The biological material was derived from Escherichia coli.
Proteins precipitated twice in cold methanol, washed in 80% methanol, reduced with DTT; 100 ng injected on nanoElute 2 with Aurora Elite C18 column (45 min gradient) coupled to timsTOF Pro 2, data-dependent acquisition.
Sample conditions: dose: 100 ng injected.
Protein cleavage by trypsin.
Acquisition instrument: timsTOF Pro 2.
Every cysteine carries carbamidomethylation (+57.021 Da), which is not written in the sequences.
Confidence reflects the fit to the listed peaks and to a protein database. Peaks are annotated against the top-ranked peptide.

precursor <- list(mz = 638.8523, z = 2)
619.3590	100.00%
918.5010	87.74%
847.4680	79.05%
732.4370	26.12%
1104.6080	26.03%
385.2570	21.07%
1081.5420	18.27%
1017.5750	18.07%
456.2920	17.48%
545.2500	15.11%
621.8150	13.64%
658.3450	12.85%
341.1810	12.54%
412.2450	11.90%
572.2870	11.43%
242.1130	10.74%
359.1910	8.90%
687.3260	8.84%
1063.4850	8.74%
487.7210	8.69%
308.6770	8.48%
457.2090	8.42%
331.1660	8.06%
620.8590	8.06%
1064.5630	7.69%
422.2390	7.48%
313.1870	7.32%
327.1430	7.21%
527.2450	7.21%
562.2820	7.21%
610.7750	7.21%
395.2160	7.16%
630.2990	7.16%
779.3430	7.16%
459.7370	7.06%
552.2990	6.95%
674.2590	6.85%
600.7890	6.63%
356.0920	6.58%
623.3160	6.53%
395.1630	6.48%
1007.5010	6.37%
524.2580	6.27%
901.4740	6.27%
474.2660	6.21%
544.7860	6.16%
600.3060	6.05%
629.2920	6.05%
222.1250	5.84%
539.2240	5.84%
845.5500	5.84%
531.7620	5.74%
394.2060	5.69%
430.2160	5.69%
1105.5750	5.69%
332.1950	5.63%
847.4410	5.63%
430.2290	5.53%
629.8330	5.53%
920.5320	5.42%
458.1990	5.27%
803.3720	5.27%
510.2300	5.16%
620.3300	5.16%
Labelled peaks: 385.2570 y3; 456.2920 y4; 619.3590 y5; 732.4370 y6; 847.4680 y7; 918.5010 y8; 1017.5750 y9; 1104.6080 y10; 359.1910 b4; 430.2290 b5; 545.2500 b6; 658.3450 b7; 901.4740 y8-NH3; 242.1130 b3-H2O; 341.1810 b4-H2O; 527.2450 b6-H2O; 629.8330 parent-H2O++
Proposed sequence: TASVADIYAPIR - 0.99
Formula: C57H93N15O18
Share of listed intensity explained: 57%
Bonds covered: 8 of 11
Protein: Formate dehydrogenase, nitrate-inducible, major subunit (fdnG, P24183)
Order not shown by the fragments: T1-A2, P10-R12